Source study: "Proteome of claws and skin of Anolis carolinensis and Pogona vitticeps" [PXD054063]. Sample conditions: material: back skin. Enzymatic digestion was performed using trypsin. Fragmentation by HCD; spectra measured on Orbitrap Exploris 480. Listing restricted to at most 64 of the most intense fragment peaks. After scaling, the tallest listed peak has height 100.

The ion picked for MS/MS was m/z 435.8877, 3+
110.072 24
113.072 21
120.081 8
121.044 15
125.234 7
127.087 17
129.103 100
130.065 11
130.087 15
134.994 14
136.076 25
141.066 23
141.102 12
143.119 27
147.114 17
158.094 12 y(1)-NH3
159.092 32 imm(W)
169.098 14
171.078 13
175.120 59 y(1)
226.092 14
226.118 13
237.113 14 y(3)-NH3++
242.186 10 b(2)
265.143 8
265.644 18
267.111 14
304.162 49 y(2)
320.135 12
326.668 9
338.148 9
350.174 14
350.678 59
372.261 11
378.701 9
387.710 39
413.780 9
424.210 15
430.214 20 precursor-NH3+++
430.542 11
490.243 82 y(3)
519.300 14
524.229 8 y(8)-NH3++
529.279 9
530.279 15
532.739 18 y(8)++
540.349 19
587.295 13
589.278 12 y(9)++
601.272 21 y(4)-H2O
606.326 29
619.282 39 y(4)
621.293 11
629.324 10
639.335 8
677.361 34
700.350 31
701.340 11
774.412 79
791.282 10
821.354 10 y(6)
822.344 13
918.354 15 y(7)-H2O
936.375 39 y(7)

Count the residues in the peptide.
Its length is 10 residues.

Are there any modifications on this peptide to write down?
None to report.

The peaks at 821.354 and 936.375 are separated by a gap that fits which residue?
The spacing comes out at 115.021. That corresponds to aspartate (D), residue mass 115.027.

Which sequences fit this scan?
KLKDSDEWER
P(correct): 0.99
Alternatives: none

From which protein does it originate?
Titin (TTN, A0ABM5EUM0, Pogona vitticeps), residues 20215 to 20224.

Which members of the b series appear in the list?
b2.

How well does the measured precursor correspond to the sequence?
Theoretical m/z 435.8860; mass error +4.0 ppm.

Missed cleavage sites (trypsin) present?
Missed sites: 2, after K1 and K3.